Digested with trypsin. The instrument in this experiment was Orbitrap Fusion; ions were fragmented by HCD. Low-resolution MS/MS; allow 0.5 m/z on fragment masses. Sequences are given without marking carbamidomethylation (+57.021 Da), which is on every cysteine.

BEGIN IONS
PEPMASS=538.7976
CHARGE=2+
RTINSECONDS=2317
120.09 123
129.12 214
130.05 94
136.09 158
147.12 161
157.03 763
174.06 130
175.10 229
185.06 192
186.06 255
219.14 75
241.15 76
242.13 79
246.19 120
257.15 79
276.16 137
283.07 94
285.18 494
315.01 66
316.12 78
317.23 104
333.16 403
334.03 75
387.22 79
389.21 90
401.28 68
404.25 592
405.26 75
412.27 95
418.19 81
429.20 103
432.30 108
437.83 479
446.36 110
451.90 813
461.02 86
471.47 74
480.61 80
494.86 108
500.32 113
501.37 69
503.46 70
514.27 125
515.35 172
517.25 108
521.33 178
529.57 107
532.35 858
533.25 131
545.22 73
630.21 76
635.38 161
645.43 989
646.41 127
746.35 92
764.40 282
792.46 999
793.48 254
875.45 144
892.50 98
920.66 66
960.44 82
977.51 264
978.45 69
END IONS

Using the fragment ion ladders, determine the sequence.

For precursor m/z 538.7976 and charge 2+: neutral mass 1075.581 Da.

y series (read from the C-terminus; start 19.018, water plus a proton):
y1 175.10: +156.08 = R
y2 276.16: +101.06 = T
y3 333.16: +57.00 = G
y4 404.25: +71.09 = A
y5 532.35: +128.10 = K/Q
y6 645.43: +113.08 = L/I
y7 792.46: +147.03 = F
y9 977.51: +185.05 = a gap that may be A + N, or G + K/Q (this step gives no order)
Beyond the last y ion, up to the whole peptide (MH+): 99.08 = V

b series, reading in from the N-terminus, initial value a proton (1.007):
b 157.03: +156.02 = a gap that may be R, or G + V (this step gives no order)
b 285.18: +128.15 = K/Q
b 432.30: +147.12 = F
b 545.22: +112.92 = L/I

Joining the ladders at b 157.03 and y 977.51: 56.94 = G

The match is the peptide VGQFLQAGTR. Its calculated mass is 1075.577 Da. These steps cannot tell L from I or K from Q.

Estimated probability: 0.99
Fragment matches:
m/z 175.10: y1
m/z 276.16: y2
m/z 333.16: y3
m/z 404.25: y4
m/z 532.35: y5
m/z 645.43: y6
m/z 792.46: y7
m/z 461.02: y8++
m/z 977.51: y9
m/z 157.03: b2
m/z 285.18: b3
m/z 432.30: b4
m/z 545.22: b5
m/z 316.12: y3-NH3
m/z 387.22: y4-NH3
m/z 514.27: y5-H2O
m/z 129.12: a2
m/z 257.15: a3
m/z 120.09: imm F
m/z 405.26: y4 13C
m/z 533.25: y5 13C
m/z 646.41: y6 13C
m/z 793.48: y7 13C
m/z 978.45: y9 13C